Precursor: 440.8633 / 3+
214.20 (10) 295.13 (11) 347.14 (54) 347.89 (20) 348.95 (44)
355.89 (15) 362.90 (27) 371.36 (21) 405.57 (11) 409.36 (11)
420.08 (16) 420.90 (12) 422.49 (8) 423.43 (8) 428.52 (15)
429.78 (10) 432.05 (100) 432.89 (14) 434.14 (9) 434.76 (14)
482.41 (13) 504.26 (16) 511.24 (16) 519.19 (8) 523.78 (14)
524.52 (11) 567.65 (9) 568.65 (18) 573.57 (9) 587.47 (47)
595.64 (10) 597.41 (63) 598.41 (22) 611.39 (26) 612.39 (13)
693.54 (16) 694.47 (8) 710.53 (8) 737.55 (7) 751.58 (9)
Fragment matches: 597.41 (y5) | 362.90 (b7^2) | 611.39 (b6) | 598.41 (y5+i) | 355.89 (y6^2) | 612.39 (b6+i) | 482.41 (y4) | 405.57 (y7^2) | 595.64 (y11^2) | 710.53 (y6)
What it could be: {"MGHGEVIDGM(ox)MK": "possible, 50%", "MGHGEVIDGMM(ox)K": "possible, 45%"}
Observed mass: 1319.568 Da

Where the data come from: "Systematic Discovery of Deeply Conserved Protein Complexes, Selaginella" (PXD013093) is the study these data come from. Biological source: Selaginella moellendorffii. The sample: run type: fraction series; material: green tissue; extract: native protein extract, size exclusion chromatography; fraction: SEC fraction 20. enzyme=trypsin. Acquired on Orbitrap Fusion Lumos. Fragment m/z values are accurate only to about 0.5.